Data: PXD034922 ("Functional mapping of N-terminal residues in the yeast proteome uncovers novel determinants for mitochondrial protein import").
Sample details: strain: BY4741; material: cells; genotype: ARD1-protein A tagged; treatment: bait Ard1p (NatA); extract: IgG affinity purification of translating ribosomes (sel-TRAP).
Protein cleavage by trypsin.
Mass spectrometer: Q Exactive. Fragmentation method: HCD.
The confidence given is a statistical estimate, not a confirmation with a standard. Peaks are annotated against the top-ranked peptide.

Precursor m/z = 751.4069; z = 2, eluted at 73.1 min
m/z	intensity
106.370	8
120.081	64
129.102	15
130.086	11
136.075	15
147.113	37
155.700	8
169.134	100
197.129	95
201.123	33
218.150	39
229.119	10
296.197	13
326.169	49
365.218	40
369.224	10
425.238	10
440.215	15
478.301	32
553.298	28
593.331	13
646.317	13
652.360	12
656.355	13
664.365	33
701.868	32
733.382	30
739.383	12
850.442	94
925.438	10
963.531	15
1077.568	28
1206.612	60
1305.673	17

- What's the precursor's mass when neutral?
  Neutral mass: 1500.799 Da; formula: (m/z − 1.00728) × 2.

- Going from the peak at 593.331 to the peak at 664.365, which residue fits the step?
  The interval measures 71.034 and matches alanine (A), residue mass 71.037.

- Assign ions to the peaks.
  147.113 (y(1) +K); 218.150 (y(2) +A); 365.218 (y(3) +F); 478.301 (y(4) +I); 593.331 (y(5) +D); 664.365 (y(6) +A); 850.442 (y(7) +W); 963.531 (y(8) +I); 1077.568 (y(9) +N); 1206.612 (y(10) +E); 1305.673 (y(11) +V); 701.868 (y(12)^2 +P); 197.129 (b(2) +VP); 296.197 (b(3) +V); 425.238 (b(4) +E); 652.360 (b(6) +NI); 129.102 (y(1)-18); 130.086 (y(1)-17); 201.123 (y(2)-17); 169.134 (a(2)); 229.119 (int VE); 326.169 (int PVE); 440.215 (int PVEN); 553.298 (int PVENI); 120.081 (imm F)

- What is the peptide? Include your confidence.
  #1 VPVENIWADIFAK: confident

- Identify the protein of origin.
  Large ribosomal subunit protein P1A (RPP1A, P05318), residues 35 to 47.

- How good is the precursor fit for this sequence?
  Since the calculated m/z is 751.4061, the error works out to +1.1 ppm.